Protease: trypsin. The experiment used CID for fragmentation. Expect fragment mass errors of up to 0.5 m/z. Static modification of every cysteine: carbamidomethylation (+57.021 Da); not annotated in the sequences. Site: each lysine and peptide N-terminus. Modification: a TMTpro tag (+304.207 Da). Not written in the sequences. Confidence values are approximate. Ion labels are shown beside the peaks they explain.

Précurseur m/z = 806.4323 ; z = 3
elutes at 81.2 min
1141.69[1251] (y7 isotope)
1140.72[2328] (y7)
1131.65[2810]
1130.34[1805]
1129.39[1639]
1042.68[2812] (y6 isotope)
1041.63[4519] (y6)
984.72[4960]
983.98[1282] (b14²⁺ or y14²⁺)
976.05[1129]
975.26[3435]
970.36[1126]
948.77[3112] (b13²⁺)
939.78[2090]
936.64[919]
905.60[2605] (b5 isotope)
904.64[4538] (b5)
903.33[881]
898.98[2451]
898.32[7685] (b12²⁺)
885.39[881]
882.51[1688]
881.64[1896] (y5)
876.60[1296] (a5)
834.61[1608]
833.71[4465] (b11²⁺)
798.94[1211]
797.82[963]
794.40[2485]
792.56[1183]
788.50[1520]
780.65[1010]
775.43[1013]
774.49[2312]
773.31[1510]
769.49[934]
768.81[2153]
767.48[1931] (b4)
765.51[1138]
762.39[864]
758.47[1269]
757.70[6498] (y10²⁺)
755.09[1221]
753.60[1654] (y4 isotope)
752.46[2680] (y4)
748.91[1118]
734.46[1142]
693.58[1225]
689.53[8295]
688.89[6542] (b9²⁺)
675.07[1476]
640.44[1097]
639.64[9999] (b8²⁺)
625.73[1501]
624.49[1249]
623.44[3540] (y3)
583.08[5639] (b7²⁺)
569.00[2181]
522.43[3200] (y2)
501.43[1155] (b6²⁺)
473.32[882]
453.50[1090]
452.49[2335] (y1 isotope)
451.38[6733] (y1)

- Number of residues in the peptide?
  15 residues in total.

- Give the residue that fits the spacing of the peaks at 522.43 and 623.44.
  For a gap of 101.01, the match is threonine (T), with residue mass 101.05.

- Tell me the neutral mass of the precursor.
  The neutral mass is 2416.275 Da, from (m/z − 1.00728) × 3.

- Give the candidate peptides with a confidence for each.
  FLSDHPYLVCEETAK
Est. probability: 99%
Alternatives: -

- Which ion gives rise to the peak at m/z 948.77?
  The m/z 948.77 peak is b13²⁺, meaning the first 13 residues (FLSDHPYLVCEET), charge 2+.